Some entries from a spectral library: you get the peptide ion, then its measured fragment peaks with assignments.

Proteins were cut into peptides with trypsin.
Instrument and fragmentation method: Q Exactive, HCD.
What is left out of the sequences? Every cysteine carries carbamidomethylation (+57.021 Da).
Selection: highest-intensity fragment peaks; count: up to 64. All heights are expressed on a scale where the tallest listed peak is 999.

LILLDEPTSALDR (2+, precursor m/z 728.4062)
101.071 85
102.055 108 imm(E)
110.071 145
115.087 45
116.070 68
120.081 350
129.066 82
129.102 371
130.086 67
134.993 62
136.075 277
147.113 155
155.069 44
158.093 57 y1-NH3
169.133 53
173.129 74
175.119 479 y1
183.112 67
185.164 79
197.127 64
199.180 869 a2
201.123 108 internal LD-CO
211.107 74
215.138 80
227.175 999 b2
228.134 371
229.117 132 internal LD
242.150 67
244.166 69
245.077 88 internal DE
254.148 54
323.173 56
340.258 192 b3
342.203 114 internal LLD
350.141 56
358.156 67
391.225 47
583.232 75
603.305 62
612.290 71
759.398 782 y7
793.903 57
870.423 63 y8-H2O
888.444 360 y8
1003.467 581 y9
1025.509 57
1114.640 87
1116.556 353 y10
1138.835 55
1229.640 336 y11
Conf.: 99%

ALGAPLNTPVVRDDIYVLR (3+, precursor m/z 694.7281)
155.070 490
157.134 506 a2
173.081 140
175.097 126
175.119 245 y1
177.113 363
183.150 252 internal PL-CO
185.129 363 b2
185.165 65
199.097 79
200.101 116
208.451 72
211.144 192 internal PL
217.717 61
242.150 765 b3
244.127 70
255.886 60
285.192 71
291.121 64
322.654 78
465.238 84
578.427 70
603.036 66
606.737 58
663.419 219 y5
672.884 290 y11++
673.398 83
677.376 65
743.046 66
778.449 90 y6
780.429 274 y13++
780.934 308 y13++ isotope
836.967 175 y14++
837.480 195
863.986 135
876.988 134 y15-NH3++
885.497 999 y15++
921.520 82
949.530 387 y17++
974.339 73
1108.571 67
1327.749 72 y11-NH3
Conf.: 99%